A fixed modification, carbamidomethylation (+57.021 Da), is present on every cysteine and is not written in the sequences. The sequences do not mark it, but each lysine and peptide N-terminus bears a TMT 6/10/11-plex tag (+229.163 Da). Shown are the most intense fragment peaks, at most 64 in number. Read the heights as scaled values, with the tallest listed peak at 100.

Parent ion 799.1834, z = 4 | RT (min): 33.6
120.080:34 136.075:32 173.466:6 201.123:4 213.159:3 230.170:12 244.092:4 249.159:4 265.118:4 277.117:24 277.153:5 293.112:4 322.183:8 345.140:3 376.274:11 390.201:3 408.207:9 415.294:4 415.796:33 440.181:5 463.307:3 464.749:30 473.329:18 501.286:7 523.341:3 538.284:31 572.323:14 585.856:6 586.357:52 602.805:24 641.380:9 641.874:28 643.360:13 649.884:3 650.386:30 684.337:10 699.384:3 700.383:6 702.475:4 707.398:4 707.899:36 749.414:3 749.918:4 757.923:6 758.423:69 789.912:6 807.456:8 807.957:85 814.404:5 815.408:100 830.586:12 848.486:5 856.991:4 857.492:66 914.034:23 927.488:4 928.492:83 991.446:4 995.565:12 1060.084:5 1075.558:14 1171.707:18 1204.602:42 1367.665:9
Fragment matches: 120.080 [immonium F]; 136.075 [immonium Y]; 201.123 [internal VT]; 213.159 [internal LV]; 230.170 [cleaved tag]; 244.092 [internal DQ]; 249.159 [internal YL-CO]; 265.118 [internal EY-CO]; 277.117 [internal FE]; 277.153 [internal YL]; 293.112 [internal EY]; 345.140 [internal TDQ]; 376.274 [y1+]; 390.201 [internal LFE]; 415.796 [y3++]; 440.181 [internal FEY]; 473.329 [y2+]; 501.286 [b3+]; 572.323 [b4+]; 586.357 [y6++]; 641.380 [y7-H2O++]; 641.874 [y7-NH3++]; 643.360 [b5+]; 650.386 [y7++]; 699.384 [y8-NH3++]; 700.383 [b6+]; 707.899 [y8++]; 749.414 [y9-H2O++]; 749.918 [y9-H2O++ isotope]; 758.423 [y9++]; 807.957 [y10++]; 815.408 [b7+]; 830.586 [y3+]; 848.486 [y11-H2O++]; 857.492 [y11++]; 914.034 [y12++]; 928.492 [b8+]; 995.565 [y13++]; 1060.084 [y14++]; 1075.558 [b9+]; 1171.707 [y6+]; 1204.602 [b10+]; 1367.665 [b11+]
Proposed peptide: AAEAAGDLFEYLVVTDQPEDKPK, very strong, 99%
Molecular formula: C136[13C]12H232N29[15N]3O45
Precursor mass error: -3.7 ppm
Intensity explained: 84%
Backbone bonds with an ion: 18 of 22
Organism: Chaetomium thermophilum
Residues whose order the peaks leave open: A1-E3, P18-D20

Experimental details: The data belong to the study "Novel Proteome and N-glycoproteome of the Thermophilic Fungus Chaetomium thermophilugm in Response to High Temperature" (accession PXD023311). Taxonomy: Thermochaetoides thermophila. Proteolytic enzyme: trypsin. For these measurements the instrument was Q Exactive Plus and fragmentation was done by HCD.